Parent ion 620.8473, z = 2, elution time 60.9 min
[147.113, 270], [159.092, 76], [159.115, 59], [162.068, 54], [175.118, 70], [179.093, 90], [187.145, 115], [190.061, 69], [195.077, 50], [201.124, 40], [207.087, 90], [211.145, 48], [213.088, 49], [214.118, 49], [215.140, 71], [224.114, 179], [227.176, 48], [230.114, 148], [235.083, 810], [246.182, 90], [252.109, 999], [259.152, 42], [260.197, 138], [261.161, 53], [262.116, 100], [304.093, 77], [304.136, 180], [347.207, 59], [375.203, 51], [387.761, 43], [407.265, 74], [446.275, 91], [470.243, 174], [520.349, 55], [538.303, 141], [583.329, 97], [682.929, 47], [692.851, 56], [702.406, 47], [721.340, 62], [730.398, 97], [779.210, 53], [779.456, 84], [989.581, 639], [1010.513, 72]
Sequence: NHPLGMAIFLK (confidence 99%)
Mods: none; Backbone bonds with an ion: 6 of 10; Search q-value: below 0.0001; From protein: Fatty acid synthase (FASN, Q71SP7); Species: Bos taurus; Measured neutral mass: 1239.680 Da
Assignments:
147.113: y1
260.197: y2
407.265: y3
520.349: y4
779.456: y7
989.581: y9
252.109: b2
721.340: b7
235.083: b2-17
224.114: a2
211.145: internal PL
261.161: internal IF
470.243: internal PLGMA
583.329: internal PLGMAI

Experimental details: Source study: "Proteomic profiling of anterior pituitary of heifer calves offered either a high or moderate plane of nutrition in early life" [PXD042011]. The sample was taken from Bos taurus. Experimental condition: material: anterior pituitary; time: 21 weeks of age. Protein digestion was performed with trypsin. Tandem mass spectra were obtained on Q Exactive HF by means of HCD fragmentation.